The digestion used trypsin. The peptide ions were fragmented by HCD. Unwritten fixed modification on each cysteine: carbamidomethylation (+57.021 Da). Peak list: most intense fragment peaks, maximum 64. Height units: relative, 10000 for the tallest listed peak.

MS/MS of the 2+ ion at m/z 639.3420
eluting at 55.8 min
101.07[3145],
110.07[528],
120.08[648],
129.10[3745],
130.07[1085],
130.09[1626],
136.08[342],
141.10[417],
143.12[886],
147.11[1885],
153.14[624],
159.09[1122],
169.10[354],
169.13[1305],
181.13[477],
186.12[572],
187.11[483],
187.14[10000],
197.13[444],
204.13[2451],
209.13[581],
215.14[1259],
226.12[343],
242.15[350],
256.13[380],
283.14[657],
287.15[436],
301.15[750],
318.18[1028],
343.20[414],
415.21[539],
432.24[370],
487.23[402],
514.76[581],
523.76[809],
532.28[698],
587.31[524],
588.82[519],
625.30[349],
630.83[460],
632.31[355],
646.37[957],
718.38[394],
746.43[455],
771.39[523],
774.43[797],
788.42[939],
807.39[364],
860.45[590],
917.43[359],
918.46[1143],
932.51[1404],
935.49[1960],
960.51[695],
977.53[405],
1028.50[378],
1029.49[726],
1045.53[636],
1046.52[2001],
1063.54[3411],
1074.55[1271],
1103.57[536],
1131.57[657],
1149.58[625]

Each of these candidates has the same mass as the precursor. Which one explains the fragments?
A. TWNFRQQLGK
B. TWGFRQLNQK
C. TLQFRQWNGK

C, which is TLQFRQWNGK. Matched b and y fragment ions: 5 for A, 3 for B and 15 for C.

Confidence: 99%
Labelled peaks:
m/z 101.07: imm(Q)
m/z 120.08: imm(F)
m/z 129.10: y1-H2O
m/z 130.09: y1-NH3
m/z 147.11: y1
m/z 159.09: imm(W)
m/z 186.12: y2-H2O
m/z 187.11: y2-NH3
m/z 187.14: a2
m/z 197.13: b2-H2O
m/z 204.13: y2
m/z 215.14: b2
m/z 242.15: internal LQ
m/z 301.15: y3-NH3
m/z 318.18: y3
m/z 343.20: b3
m/z 432.24: internal QFR
m/z 487.23: y4-NH3
m/z 523.76: y8-NH3++
m/z 532.28: y8++
m/z 588.82: y9++
m/z 630.83: precursor-NH3++
m/z 646.37: b5
m/z 746.43: a6
m/z 771.39: y6-NH3
m/z 774.43: b6
m/z 788.42: y6
m/z 918.46: y7-NH3
m/z 932.51: a7
m/z 935.49: y7
m/z 960.51: b7
m/z 1046.52: y8-NH3
m/z 1063.54: y8
m/z 1074.55: b8
m/z 1103.57: a9
m/z 1131.57: b9